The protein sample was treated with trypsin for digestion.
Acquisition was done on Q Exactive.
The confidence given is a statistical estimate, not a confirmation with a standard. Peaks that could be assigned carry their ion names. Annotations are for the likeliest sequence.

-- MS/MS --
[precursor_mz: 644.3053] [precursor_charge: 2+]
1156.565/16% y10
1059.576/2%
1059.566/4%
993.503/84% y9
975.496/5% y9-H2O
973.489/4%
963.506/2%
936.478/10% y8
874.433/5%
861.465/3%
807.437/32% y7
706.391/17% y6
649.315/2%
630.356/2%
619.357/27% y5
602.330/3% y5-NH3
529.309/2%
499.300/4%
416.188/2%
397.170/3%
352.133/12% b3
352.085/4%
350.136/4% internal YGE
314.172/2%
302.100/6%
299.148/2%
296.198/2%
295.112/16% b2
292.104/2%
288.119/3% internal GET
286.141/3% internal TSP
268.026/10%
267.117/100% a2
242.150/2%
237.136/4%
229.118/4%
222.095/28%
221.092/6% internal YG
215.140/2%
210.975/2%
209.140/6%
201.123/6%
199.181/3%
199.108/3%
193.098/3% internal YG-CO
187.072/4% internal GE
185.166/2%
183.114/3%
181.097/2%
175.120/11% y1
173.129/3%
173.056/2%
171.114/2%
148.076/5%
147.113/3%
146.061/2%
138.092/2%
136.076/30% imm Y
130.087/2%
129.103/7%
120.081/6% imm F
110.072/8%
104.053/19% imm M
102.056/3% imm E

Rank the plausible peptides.
MYGETSPSFIR [0.99]

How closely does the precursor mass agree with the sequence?
The calculated value is m/z 644.3055, and the resulting error is -0.4 ppm.

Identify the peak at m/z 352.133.
Assignment for m/z 352.133: b3, i.e. the first 3 residues (MYG), charge 1+.

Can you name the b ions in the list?
b2 and b3.

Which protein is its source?
Probable oxidoreductase YoaE (yoaE, C0SP82), residues 289 to 299.